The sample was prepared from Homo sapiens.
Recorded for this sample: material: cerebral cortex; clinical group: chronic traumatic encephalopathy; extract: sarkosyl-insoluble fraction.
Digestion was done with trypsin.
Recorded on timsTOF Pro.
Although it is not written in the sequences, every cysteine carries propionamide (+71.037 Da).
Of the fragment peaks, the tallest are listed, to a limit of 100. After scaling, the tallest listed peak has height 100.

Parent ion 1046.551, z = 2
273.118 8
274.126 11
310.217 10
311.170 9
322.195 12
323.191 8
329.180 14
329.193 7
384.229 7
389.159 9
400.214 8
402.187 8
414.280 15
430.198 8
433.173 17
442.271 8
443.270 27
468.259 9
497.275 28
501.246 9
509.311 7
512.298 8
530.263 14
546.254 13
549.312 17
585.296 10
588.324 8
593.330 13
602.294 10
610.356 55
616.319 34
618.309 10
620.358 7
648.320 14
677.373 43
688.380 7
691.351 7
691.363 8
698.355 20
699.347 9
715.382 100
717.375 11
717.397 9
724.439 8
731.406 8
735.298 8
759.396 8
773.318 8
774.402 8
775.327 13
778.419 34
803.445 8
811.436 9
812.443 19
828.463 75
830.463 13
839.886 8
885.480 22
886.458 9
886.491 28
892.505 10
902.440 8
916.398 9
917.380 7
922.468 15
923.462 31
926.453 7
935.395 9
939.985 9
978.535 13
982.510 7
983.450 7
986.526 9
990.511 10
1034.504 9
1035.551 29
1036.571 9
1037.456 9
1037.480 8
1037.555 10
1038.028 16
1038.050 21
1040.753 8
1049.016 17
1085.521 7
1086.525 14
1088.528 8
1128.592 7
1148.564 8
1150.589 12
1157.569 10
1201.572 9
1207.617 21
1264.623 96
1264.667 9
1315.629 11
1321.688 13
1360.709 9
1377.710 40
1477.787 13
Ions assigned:
  549.312 y4
  620.358 y5 +A
  677.373 y6 +G
  778.419 y7 +T
  978.535 y9 +SL
  1035.551 y10 +G
  1150.589 y11 +D
  1207.617 y12 +G
  1264.623 y13 +G
  1377.710 y14 +I
  329.180 b3 +ITN
  442.271 b4 +L
  616.319 b5 +C
  715.382 b6 +V
  828.463 b7 +I
  885.480 b8 +G
  1201.572 b12
  1360.709 y14-NH3
  311.170 b3-H2O
  698.355 b6-NH3
  811.436 b7-NH3
  1037.555 prec-H2O^2
  1038.028 prec-NH3^2
  501.246 int NLCV
  1038.050 prec-H2O^2 M+1
Peptide call: ITNLCVIGGDGSLTGANLFR
Certainty: 0.50
Alternatives: ITNLCVIGGDGSLTGANIFR (confidence 0.50)
Leucine and isoleucine cannot be told apart here.
Neutral mass: 2091.087 Da